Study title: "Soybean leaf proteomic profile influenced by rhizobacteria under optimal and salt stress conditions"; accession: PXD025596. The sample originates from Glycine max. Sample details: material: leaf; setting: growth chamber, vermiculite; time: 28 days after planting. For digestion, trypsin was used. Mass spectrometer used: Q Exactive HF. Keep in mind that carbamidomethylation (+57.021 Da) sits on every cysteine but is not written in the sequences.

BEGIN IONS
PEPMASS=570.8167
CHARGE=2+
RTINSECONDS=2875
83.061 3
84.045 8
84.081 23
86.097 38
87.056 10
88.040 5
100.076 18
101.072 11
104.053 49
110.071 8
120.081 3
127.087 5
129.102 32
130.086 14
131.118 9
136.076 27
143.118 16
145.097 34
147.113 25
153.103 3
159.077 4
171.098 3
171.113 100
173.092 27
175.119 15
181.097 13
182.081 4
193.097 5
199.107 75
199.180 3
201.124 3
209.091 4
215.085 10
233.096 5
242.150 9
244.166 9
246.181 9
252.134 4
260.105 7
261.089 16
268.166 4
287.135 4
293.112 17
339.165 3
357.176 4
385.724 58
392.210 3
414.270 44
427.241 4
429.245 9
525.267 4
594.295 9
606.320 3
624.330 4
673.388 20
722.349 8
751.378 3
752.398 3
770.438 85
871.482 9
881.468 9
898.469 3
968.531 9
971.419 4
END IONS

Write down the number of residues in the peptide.
It contains 12 residues.

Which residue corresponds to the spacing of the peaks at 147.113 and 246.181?
With a residue mass of 99.068, valine (V) matches the gap of 99.068.

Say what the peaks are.
147.113 is y(1), 246.181 is y(2), 414.270 is y(4), 673.388 is y(7), 770.438 is y(8), 385.724 is y(8)^2, 871.482 is y(9), 968.531 is y(10), 173.092 is b(2), 129.102 is y(1)-H2O, 130.086 is y(1)-NH3, 427.241 is y(9)-H2O^2, 252.134 is b(3)-H2O, 145.097 is a(2), 242.150 is a(3), 268.166 is PAV internal, 357.176 is PTSA internal, 525.267 is PTSAPA internal, 84.081 is immonium K-NH3

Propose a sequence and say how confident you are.
1) ATPTPTSAPAVK, probability 99%

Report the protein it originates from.
Biotin carboxyl carrier protein of acetyl-CoA carboxylase, chloroplastic (ACCB-1, Q42783), residues 168 to 179.

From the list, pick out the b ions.
b2.